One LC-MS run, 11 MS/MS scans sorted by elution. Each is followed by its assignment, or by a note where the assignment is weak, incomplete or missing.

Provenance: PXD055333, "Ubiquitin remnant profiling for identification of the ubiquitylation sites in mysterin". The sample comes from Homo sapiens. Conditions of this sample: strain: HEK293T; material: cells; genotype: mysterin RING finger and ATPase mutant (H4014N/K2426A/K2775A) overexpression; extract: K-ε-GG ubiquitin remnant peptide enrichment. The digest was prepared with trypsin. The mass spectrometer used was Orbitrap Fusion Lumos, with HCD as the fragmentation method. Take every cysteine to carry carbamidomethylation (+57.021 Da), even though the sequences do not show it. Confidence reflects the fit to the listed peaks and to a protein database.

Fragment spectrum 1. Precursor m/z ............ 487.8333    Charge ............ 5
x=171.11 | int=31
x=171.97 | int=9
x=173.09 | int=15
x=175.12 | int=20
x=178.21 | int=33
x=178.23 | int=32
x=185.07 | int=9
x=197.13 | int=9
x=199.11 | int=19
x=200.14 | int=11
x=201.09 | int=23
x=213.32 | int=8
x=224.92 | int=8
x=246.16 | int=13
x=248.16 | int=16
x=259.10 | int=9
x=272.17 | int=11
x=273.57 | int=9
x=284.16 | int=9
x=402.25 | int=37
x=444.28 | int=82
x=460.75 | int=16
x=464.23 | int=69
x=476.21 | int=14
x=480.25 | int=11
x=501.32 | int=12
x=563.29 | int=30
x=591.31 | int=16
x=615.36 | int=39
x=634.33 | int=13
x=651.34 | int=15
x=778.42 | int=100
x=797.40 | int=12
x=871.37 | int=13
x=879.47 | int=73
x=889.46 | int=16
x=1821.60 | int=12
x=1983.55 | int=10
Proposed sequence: SGNLTEDDK[GG]HNNAKYAVSMAR [leaning]; else SGNLTEDDKHNNAK[GG]YAVSMAR [doubtful]
The doubt is over which residue is modified.
Protein match: Plastin-3 (PLS3, P13797); Precursor neutral mass: 2434.130 Da
Labelled peaks, assuming the first: 175.12 y1 | 246.16 y2 | 259.10 b3 | 464.23 y4 | 563.29 y5 | 634.33 y6 | 797.40 y7

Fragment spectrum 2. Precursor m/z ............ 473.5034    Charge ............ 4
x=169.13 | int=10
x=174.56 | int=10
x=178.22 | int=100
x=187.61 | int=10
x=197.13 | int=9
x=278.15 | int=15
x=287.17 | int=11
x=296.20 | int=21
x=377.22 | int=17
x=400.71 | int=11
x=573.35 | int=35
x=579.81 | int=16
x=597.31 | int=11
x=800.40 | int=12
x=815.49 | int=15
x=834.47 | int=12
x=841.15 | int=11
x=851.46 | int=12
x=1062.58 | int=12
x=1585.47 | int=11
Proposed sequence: KAHSVYNFEK[GG]PVVMK [leaning]; else K[GG]AHSVYNFEKPVVMK [doubtful]
The doubt is over which residue is modified.
Protein match: Origin recognition complex subunit 4 (ORC4, O43929); Precursor neutral mass: 1889.984 Da
Labelled peaks, assuming the first: 278.15 y2 | 287.17 y5++ | 296.20 int(PVV) | 377.22 y3 | 400.71 b7++ | 573.35 y5 | 800.40 b7

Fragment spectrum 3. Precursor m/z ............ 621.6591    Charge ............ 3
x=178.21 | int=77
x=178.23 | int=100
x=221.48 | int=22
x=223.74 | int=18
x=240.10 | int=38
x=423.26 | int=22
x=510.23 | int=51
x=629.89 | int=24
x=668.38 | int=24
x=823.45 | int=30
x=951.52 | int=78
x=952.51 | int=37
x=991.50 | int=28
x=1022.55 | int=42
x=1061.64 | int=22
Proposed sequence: EQGNVK[GG]AAGASDVVLYK [fairly confident]
Mods: a diglycine remnant of ubiquitin on K6; Calculated mass: 1861.9534 Da; Intensity explained: 47%; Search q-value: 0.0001; Protein match: Phenylalanine--tRNA ligase beta subunit (FARSB, Q9NSD9); Precursor neutral mass: 1861.955 Da
Labelled peaks: 240.10 b2-H2O | 423.26 y3 | 510.23 b5-H2O | 668.38 y12++ | 823.45 y7 | 951.52 y9 | 1022.55 y10

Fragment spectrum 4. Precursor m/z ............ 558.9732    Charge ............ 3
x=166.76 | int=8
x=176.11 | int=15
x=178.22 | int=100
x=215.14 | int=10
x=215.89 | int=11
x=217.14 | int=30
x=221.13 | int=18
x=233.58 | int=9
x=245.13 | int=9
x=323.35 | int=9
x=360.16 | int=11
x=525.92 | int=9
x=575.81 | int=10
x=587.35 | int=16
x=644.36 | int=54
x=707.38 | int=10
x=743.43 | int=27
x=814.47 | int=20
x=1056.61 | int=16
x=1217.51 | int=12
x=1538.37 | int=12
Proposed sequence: FTELQK[GG]AVGPEITK [fairly confident]
Mods: a diglycine remnant of ubiquitin on K6; Calculated mass: 1673.8988 Da; Intensity explained: 39%; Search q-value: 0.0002; Protein match: Serine/threonine-protein phosphatase 2A 65 kDa regulatory subunit A alpha isoform (PPP2R1A, P30153); Precursor neutral mass: 1673.898 Da
Labelled peaks: 221.13 a2 | 360.16 b3-H2O | 587.35 y5 | 644.36 y6 | 743.43 y7 | 814.47 y8 | 1056.61 y9

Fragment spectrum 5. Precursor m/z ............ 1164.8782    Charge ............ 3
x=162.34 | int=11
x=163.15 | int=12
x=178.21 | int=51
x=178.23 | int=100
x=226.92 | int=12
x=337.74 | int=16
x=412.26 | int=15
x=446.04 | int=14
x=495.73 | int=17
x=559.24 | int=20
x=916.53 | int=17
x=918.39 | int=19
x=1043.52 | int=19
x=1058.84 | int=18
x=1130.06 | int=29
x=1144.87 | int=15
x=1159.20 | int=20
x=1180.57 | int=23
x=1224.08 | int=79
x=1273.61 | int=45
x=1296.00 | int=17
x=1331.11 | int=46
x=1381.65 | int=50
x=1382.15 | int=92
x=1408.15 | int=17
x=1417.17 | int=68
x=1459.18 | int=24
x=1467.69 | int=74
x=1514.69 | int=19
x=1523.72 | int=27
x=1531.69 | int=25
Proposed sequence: STNQQTATDVSTSSNIEESVNHMDGESLK[GG]LR [fairly confident]
Mods: a diglycine remnant of ubiquitin on K29; Calculated mass: 3491.6070 Da; Intensity explained: 62%; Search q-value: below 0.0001; Protein match: MORC family CW-type zinc finger protein 3 (MORC3, Q14149); Precursor neutral mass: 3491.613 Da
Labelled peaks: 559.24 b5 | 916.53 y7 | 1130.06 y19++ | 1159.20 parent-NH3+++ | 1180.57 y20++ | 1224.08 y21++ | 1273.61 y22++ | 1331.11 y23++ | 1381.65 y24++ | 1382.15 y24++ isotope | 1408.15 y25-H2O++ | 1417.17 y25++ | 1459.18 y26-NH3++ | 1467.69 y26++ | 1531.69 y27++

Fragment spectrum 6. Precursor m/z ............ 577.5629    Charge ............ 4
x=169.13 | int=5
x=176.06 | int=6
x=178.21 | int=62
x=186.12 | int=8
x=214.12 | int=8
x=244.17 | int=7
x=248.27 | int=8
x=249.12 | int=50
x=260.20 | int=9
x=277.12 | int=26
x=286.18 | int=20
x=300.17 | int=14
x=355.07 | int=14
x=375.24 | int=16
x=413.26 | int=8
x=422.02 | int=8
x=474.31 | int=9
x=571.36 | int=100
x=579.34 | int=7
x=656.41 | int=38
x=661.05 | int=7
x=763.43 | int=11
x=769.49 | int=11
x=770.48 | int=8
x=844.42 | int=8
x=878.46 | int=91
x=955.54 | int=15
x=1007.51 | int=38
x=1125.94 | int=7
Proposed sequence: GKNPPPEFAK[GG]VSPCLPVLSR [tentative]; else GK[GG]NPPPEFAKVSPCLPVLSR [doubtful]
The doubt is over which residue is modified.
Protein match: Importin subunit alpha-7 (KPNA6, O60684); Precursor neutral mass: 2306.222 Da
Labelled peaks, assuming the first: 186.12 b2 | 286.18 y5++ | 300.17 b3 | 375.24 y3 | 474.31 y4 | 571.36 y5

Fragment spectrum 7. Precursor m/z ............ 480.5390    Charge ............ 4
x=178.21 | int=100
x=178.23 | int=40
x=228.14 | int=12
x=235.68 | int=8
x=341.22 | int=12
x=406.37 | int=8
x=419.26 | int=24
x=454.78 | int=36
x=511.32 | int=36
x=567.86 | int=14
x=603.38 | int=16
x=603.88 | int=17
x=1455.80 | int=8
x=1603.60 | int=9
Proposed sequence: VQLMK[GG]ALLAGPLRPAAR [fairly confident]
Mods: a diglycine remnant of ubiquitin on K5; Calculated mass: 1918.1299 Da; Intensity explained: 49%; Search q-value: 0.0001; Protein match: Retrotransposon Gag-like protein 8A (RTL8A, Q9BWD3); Precursor neutral mass: 1918.127 Da
Labelled peaks: 228.14 b2 | 341.22 b3 | 419.26 y8++ | 454.78 y9++ | 511.32 y10++ | 567.86 y11++ | 603.38 y12++ | 603.88 y12++ isotope

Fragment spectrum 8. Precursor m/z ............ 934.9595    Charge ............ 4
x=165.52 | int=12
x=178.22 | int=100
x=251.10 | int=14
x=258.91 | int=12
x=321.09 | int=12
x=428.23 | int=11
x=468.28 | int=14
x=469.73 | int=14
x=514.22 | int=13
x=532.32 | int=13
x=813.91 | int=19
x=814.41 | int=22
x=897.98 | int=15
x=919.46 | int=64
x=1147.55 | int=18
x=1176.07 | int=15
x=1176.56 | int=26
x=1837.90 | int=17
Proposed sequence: SGIPLPNESSQYIGPDMLPNPSLNTK[GG]ADDSHTVK [tentative]; else SGIPLPNESSQYIGPDMLPNPSLNTKADDSHTVK[GG] [doubtful]
The doubt is over which residue is modified.
Precursor neutral mass: 3735.809 Da
Labelled peaks, assuming the first: 468.28 b5 | 813.91 y14++ | 814.41 y14++ isotope | 919.46 y16++ | 1147.55 y20++ | 1176.07 y21++ | 1837.90 y16

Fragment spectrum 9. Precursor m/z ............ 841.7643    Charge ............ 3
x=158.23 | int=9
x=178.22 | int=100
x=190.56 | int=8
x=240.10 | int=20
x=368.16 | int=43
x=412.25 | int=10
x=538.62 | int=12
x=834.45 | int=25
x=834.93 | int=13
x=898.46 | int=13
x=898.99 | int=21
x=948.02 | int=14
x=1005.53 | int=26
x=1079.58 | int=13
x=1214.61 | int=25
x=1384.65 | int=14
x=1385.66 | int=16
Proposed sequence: [Gln->pyro-Glu]-QQQFNVQALVAVGDHASK[GG]QMVK [tentative]
Precursor neutral mass: 2522.271 Da
Labelled peaks: 240.10 b2 | 368.16 b3 | 834.45 y6 | 948.02 y17++ | 1214.61 y10

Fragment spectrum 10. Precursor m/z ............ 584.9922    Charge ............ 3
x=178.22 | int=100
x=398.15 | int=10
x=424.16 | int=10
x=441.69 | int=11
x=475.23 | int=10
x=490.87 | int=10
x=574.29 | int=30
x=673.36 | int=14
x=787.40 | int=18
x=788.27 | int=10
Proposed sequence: TPDLK[GG]ALLNVVDNAR [fairly confident]
Mods: a diglycine remnant of ubiquitin on K5; Calculated mass: 1751.9530 Da; Intensity explained: 33%; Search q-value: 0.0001; Protein match: 5'-3' exonuclease PLD3 (PLD3, Q8IV08); Precursor neutral mass: 1751.955 Da
Labelled peaks: 475.23 y4 | 574.29 y5 | 673.36 y6 | 787.40 y7

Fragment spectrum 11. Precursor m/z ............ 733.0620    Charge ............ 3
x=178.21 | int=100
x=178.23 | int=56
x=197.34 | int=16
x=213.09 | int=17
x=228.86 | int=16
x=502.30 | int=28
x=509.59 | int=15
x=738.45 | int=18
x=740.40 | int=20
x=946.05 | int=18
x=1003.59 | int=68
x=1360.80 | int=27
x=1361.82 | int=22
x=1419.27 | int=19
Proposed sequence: SGYPDIGFPLFPLSK[GG]GFIK [tentative]; else SGYPDIGFPLFPLSKGFIK[GG] [doubtful]
The doubt is over which residue is modified.
Precursor neutral mass: 2196.164 Da
Labelled peaks, assuming the first: 502.30 y8++ | 1003.59 y8 | 1360.80 y11